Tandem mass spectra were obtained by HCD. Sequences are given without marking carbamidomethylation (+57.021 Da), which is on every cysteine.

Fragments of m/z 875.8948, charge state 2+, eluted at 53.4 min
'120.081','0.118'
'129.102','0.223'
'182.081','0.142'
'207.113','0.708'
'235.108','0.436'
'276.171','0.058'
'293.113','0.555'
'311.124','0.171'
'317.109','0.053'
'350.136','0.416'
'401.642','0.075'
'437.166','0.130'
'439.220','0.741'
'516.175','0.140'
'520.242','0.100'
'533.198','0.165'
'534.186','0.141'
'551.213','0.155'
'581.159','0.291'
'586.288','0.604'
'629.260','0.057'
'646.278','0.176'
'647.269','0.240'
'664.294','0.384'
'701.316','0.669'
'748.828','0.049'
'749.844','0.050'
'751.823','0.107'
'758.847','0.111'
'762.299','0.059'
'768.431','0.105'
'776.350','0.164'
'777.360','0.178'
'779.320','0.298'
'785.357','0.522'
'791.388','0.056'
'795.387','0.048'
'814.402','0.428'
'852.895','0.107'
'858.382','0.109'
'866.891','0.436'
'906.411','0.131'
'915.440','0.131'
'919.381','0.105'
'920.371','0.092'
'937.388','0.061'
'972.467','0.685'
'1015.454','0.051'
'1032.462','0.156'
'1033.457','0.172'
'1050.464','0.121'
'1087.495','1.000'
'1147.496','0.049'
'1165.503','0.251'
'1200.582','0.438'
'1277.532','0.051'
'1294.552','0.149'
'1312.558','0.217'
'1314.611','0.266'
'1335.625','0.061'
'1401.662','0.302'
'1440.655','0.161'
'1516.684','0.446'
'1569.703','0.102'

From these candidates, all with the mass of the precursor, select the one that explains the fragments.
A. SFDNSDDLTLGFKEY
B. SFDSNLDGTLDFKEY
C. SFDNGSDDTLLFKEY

SFDSNLDGTLDFKEY, candidate B. Matching b and y ions: 16 for A, 27 for B and 14 for C.

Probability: 0.99
Peak identities: imm(F) (120.081); y1 (182.081); a2 (207.113); b2 (235.108); internal FK (276.171); y2-H2O (293.113); y2 (311.124); internal DSN (317.109); b3 (350.136); b4 (437.166); y3 (439.220); internal DFKE (520.242); b5-H2O (533.198); b5-NH3 (534.186); b5 (551.213); y4 (586.288); b6-H2O (646.278); b6-NH3 (647.269); b6 (664.294); y5 (701.316); y13-H2O++ (749.844); y13++ (758.847); b7-NH3 (762.299); b14-H2O++ (776.350); b7 (779.320); b14++ (785.357); y6 (814.402); p-H2O++ (866.891); y7 (915.440); b9-H2O (919.381); b9-NH3 (920.371); b9 (937.388); y8 (972.467); b10-H2O (1032.462); b10-NH3 (1033.457); b10 (1050.464); y9 (1087.495); b11-H2O (1147.496); b11 (1165.503); y10 (1200.582); b12-H2O (1294.552); b12 (1312.558); y11 (1314.611); y12 (1401.662); b13 (1440.655); y13 (1516.684); b14 (1569.703)